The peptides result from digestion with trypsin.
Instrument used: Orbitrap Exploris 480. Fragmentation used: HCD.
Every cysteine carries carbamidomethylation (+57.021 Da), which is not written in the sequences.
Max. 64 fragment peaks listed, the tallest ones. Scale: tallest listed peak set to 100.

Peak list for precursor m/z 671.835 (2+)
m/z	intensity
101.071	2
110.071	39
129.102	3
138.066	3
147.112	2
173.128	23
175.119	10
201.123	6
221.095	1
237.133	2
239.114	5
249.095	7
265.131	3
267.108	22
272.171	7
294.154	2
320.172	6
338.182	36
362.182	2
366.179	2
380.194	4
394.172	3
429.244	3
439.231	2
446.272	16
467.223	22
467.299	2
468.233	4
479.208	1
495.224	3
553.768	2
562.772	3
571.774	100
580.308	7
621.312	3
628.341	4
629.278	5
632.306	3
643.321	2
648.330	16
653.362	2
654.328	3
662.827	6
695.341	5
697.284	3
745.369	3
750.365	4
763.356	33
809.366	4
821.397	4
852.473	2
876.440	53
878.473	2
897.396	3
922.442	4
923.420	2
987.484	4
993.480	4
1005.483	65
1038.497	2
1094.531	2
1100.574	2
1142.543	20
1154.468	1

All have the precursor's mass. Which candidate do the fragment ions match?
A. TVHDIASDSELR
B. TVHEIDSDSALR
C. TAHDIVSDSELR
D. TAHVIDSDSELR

Answer: B

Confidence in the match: high
Identified fragments: 175.119: y1 +R | 446.272: y4 +SAL | 648.330: y6 +SD | 763.356: y7 +D | 876.440: y8 +I | 1005.483: y9 +E | 1142.543: y10 +H | 571.774: y10(2+) | 621.312: y11(2+) +V | 201.123: b2 +TV | 338.182: b3 +H | 467.223: b4 +E | 580.308: b5 +I | 695.341: b6 +D | 897.396: b8 +SD | 429.244: y4-17 | 562.772: y10-18(2+) | 320.172: b3-18 | 173.128: a2 | 439.231: a4 | 662.827: precursor-18(2+) | 237.133: int VH | 239.114: int HE-28 | 267.108: int HE | 362.182: int HEI-18 | 366.179: int VHE | 380.194: int HEI | 110.071: Imm-H